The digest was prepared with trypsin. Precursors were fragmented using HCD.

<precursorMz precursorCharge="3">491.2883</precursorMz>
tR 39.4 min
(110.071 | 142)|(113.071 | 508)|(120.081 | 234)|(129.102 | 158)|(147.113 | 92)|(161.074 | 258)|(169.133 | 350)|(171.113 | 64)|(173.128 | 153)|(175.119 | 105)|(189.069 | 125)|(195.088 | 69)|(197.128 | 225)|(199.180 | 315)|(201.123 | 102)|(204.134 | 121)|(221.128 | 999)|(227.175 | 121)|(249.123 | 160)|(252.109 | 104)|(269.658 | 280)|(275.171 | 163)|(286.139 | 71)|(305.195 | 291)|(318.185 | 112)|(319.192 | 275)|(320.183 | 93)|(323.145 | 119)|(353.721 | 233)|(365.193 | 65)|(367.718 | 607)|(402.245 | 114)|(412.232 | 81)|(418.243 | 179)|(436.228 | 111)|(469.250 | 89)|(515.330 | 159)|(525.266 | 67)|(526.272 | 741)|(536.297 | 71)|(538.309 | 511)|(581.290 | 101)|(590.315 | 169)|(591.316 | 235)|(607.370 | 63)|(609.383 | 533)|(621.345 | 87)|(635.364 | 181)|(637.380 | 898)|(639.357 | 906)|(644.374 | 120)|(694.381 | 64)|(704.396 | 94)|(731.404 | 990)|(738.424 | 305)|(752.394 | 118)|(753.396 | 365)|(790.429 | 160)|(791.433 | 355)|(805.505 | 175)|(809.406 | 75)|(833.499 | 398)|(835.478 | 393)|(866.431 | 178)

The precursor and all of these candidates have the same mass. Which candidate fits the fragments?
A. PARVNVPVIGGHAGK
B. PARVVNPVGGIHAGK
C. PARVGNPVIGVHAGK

PARVNVPVIGGHAGK, option A. Matched ions (b and y): 17 for A, 13 for B and 4 for C.

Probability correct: 99%
Interpreted peaks: 639.357 is y7, 637.380 is b6, 526.272 is y6, 367.718 is b7²⁺, 609.383 is a6, 538.309 is b5, 833.499 is b8, 835.478 is y9, 738.424 is y8, 269.658 is b5²⁺, 319.192 is b6²⁺, 418.243 is y9²⁺, 805.505 is a8, 275.171 is y3, 129.102 is y1-H2O, 110.071 is imm(H), 204.134 is y2, 323.145 is internal GGHA, 252.109 is internal GGH, 320.183 is y7²⁺, 147.113 is y1, 469.250 is y5, 412.232 is y4, 365.193 is internal IGGH